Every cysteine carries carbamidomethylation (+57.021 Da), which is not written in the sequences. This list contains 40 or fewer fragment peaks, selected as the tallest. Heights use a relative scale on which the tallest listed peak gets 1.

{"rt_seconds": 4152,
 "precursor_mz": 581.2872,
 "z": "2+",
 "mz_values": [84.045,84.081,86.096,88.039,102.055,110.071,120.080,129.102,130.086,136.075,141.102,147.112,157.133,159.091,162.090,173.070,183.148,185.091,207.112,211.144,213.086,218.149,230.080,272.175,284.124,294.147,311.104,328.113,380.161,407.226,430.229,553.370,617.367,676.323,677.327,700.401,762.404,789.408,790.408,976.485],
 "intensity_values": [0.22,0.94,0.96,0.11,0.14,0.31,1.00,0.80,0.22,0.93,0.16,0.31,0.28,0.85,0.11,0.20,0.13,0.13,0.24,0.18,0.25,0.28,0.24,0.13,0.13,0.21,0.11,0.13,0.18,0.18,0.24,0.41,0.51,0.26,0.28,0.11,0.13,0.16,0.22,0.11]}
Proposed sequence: FSYM(ox)PIIM(ox)K
Confidence: 0.99
Lower-ranked matches: none
Modifications: oxidation on M4 and oxidation on M8 | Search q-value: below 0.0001 | Measured neutral mass: 1160.560 Da
Peaks accounted for: 84.081: imm(K-NH3), 86.096: imm(L/I), 120.080: imm(F), 129.102: y(1)-H2O, 130.086: y(1)-NH3, 136.075: imm(Y), 147.112: y(1), 207.112: a(2), 294.147: y(2), 380.161: b(3)-H2O, 407.226: y(3), 553.370: y(5)-CH4SO, 617.367: y(5), 700.401: y(6)-CH4SO

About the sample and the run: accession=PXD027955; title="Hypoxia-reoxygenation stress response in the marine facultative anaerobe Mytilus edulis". Biological source: Mytilus edulis. Proteolysis was carried out with trypsin. Analysis was carried out on Q Exactive.